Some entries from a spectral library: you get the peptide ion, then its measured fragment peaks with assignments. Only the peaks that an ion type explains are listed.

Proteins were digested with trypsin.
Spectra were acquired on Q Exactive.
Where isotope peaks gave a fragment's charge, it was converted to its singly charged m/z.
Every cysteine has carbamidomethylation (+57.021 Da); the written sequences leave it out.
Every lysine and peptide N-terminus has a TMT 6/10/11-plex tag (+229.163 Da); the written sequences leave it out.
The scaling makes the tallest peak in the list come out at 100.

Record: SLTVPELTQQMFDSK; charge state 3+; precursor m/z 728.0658
120.0811 52 imm F
199.1078 9 int. PE-CO
212.1030 6 int. TQ-H2O
215.1392 5 int. LT
227.1026 30 int. PE
230.1137 10 int. TQ
230.1703 78 whole tag
257.1245 5 int. QQ
317.2022 9 b1
340.1865 9 int. PEL
358.1713 4 int. TQQ
376.2757 58 y1
430.2865 13 b2
463.3079 67 y2
503.3384 5 a3
531.3344 62 b3
578.3348 28 y3
602.4077 14 a4
612.3922 25 b4-H2O
630.4028 100 b4
708.3829 11 y4-NH3
725.4033 41 y4
828.5037 6 a6
838.4306 4 y5-H2O
856.4440 21 y5
856.4973 49 b6
967.4772 6 y6-NH3
969.5821 10 b7
984.5014 6 y6
ID confidence: secure